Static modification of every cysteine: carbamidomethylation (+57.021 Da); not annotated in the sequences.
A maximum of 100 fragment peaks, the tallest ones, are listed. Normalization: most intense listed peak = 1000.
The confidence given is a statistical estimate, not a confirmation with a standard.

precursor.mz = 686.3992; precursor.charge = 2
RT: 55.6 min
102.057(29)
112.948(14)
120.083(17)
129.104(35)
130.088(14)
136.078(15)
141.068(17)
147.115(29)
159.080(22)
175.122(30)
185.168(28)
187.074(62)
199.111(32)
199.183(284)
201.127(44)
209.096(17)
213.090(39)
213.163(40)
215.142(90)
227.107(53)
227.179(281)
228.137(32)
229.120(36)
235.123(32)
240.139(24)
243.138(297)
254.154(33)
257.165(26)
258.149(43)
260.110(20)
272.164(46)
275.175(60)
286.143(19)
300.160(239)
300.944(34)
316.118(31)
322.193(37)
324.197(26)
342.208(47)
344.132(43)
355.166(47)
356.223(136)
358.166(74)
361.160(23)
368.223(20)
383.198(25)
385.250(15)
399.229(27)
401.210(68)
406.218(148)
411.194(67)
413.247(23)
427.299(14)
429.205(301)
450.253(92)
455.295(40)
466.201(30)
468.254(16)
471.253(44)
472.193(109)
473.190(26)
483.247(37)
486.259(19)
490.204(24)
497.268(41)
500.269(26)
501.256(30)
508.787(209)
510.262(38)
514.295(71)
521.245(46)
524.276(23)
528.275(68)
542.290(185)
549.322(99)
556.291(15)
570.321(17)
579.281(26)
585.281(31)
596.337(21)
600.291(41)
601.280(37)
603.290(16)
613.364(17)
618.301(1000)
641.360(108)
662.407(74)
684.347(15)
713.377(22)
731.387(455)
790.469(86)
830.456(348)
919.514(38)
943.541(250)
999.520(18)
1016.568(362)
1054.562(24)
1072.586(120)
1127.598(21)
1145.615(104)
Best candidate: ILEPEQLVQFR
Estimated confidence: 99%
Calculated monoisotopic mass: 1370.7558 Da; Precursor error: +20.4 ppm; Explained intensity: 25%; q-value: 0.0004
Annotation: imm(E) at 102.057, imm(F) at 120.083, y1+ at 175.122, a2+ at 199.183, b2+ at 227.179, y2+ at 322.193, int. PEQ at 355.166, b3+ at 356.223, y3+ at 450.253, int. PEQL at 468.254, y8-NH3++ at 500.269, y8++ at 508.787, y4+ at 549.322, y5+ at 662.407, y6+ at 790.469, y7+ at 919.514, y8+ at 1016.568, y9-H2O+ at 1127.598, y9+ at 1145.615
Probably co-isolated: ADIELVIPDMQK (2+), giving y1+ at 147.115, b2+ at 187.074, y2+ at 275.175, b3+ at 300.160, y3+ at 406.218, b4+ at 429.205, y4+ at 521.245, b5+ at 542.290, y5+ at 618.301, b6+ at 641.360, y6+ at 731.387, y7+ at 830.456, y8+ at 943.541, y9+ at 1072.586

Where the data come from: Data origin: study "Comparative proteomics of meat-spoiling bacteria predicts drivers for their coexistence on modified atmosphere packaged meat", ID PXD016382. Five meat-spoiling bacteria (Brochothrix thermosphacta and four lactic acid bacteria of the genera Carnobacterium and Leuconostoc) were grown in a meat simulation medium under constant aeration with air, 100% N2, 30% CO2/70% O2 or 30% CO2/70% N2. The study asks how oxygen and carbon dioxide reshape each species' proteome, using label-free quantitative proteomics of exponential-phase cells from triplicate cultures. Sample conditions: material: bacterial cells; medium: meat simulation medium; time: exponential growth phase. The proteins were cleaved with trypsin. Precursors were fragmented using HCD; instrument: Q Exactive HF-X.